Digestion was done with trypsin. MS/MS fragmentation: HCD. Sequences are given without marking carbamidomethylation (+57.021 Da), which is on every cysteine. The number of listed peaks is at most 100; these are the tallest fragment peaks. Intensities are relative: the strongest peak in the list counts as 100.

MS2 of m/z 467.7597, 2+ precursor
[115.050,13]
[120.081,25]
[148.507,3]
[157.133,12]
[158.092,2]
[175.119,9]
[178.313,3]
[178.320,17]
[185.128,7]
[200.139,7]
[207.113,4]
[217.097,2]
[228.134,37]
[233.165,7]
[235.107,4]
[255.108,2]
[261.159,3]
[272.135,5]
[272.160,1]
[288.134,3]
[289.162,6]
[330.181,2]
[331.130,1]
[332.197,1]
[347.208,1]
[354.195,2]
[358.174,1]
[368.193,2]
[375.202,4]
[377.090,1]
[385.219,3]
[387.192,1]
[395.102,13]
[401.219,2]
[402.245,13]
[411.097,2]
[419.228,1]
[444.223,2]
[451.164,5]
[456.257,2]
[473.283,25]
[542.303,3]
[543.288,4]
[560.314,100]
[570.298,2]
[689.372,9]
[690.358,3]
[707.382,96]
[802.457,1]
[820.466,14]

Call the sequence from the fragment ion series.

The 2+ precursor ion, m/z 467.7597, has neutral mass 933.505 Da.

For the y series, read from the C-terminus and start from water plus a proton (19.018):
y1 175.119: +156.101 = R
y2 289.162: +114.043 = N
y3 402.245: +113.083 = L/I
y4 473.283: +71.038 = A
y5 560.314: +87.031 = S
y6 707.382: +147.068 = F
y7 820.466: +113.084 = L/I
The whole peptide (MH+) lies 114.05 above the last y ion, matching a gap consistent with N, or G + G

b ions read from the N-terminal end; the starting point is a proton (1.007):
b? 115.050: +114.043 = a gap consistent with N, or G + G
b? 228.134: +113.084 = L/I
b? 375.202: +147.068 = F

Sequence with mass gaps: [114.043 Da]LFSALNR. Read L as L or I.

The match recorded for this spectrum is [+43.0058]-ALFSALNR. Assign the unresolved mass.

114.043: [+43.0058]-A, 114.043 by calculation
Whole peptide: calculated 933.503 Da, measured 933.505.

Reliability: 0.90
Identified fragments: y1 175.119, y2 289.162, y3 402.245, y4 473.283, y5 560.314, y6 707.382, y6^2 354.195, y7 820.466, b1 115.050, b2 228.134, b3 375.202, y1-NH3 158.092, y2-NH3 272.135, y3-NH3 385.219, y4-NH3 456.257, y5-H2O 542.303, y5-NH3 543.288, y6-H2O 689.372, y6-NH3 690.358, y7-H2O 802.457, b4-H2O 444.223, a2 200.139, a3 347.208, int AL-CO 157.133, int AL 185.128, int FS-CO 207.113, int FS-H2O 217.097, int LF-CO 233.165, int FS 235.107, int LF 261.159, int SAL 272.160, int LFSA 419.228, imm. F 120.081